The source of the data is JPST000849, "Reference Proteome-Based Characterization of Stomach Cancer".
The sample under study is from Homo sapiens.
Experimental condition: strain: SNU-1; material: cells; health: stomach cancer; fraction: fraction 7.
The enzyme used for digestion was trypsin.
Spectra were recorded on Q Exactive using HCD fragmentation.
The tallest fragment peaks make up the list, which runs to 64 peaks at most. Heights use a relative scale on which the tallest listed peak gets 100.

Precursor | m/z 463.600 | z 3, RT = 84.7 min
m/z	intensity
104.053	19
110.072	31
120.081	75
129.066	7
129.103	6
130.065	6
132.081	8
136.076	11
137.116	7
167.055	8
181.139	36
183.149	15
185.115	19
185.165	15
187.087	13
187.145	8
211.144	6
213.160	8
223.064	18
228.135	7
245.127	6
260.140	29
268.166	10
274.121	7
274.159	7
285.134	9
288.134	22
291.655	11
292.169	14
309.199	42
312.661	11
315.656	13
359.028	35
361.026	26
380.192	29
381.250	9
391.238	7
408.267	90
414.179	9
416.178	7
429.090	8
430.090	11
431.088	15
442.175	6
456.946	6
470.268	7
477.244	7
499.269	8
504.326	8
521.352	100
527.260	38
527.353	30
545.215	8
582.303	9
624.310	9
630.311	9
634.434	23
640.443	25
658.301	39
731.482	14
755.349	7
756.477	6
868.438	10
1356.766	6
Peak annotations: 104.053 imm(M); 110.072 imm(H); 120.081 imm(F); 181.139 y1; 183.149 internal PL-28; 185.165 internal LV-28; 211.144 internal PL; 213.160 internal LV; 228.135 internal VQ; 285.134 internal HF; 292.169 y2-17; 309.199 y2; 380.192 b3; 391.238 y3-17; 408.267 y3; 414.179 internal EHF; 416.178 internal HFM; 499.269 a4; 504.326 y4-17; 521.352 y4; 527.260 b4; 545.215 internal EHFM; 630.311 a5; 634.434 y5; 658.301 b5; 731.482 y6; 755.349 b6; 868.438 b7
First choice: IEHFMPLLVQR(+6.02)
Match confidence: 0.99
Formula: C58[13C]6H103N17O15S
Theoretical neutral mass: 1387.7742 Da
Explained intensity: 61%
Bond coverage: 8 of 10
Neutral mass: 1387.778 Da
Stretches of unproven order: I1-H3